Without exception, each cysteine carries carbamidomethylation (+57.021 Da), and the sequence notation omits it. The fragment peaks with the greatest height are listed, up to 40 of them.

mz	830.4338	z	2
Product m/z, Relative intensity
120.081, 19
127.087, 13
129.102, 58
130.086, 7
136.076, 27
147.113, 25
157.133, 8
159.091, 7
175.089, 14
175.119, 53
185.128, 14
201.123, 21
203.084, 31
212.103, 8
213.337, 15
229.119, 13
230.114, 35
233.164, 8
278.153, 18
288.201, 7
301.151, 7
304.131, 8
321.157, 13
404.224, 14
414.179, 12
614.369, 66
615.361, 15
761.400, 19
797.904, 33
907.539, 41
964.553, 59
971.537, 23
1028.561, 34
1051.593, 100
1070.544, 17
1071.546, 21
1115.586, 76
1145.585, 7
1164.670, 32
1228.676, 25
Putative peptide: MATQLSGPLM[+15.9949]PITQR
Estimated confidence: 0.99
Also possible: none in contention
Mods: oxidation on M10; Formula: C70H122N20O22S2; Error: +2.8 ppm; Protein's organism: Dreissena polymorpha; Order not shown by the fragments: M1-A2, P8-L9, P11-I12, T13-Q14
Ions assigned: y10-64 at 1051.593 | y10 at 1115.586 | y5 at 614.369 | y9-64 at 964.553 | y1 at 175.119 | y8-64 at 907.539 | y9 at 1028.561 | y11-64 at 1164.670 | b2 at 203.084 | y11 at 1228.676 | y8 at 971.537 | y6 at 761.400 | y3 at 404.224 | a2 at 175.089 | b4-18 at 414.179 | b3 at 304.131 | int. ATQ at 301.151

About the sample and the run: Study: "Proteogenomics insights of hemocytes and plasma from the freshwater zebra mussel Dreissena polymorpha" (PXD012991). Source species: Dreissena polymorpha. For digestion, trypsin was used. Measurements were performed with Q Exactive as the instrument.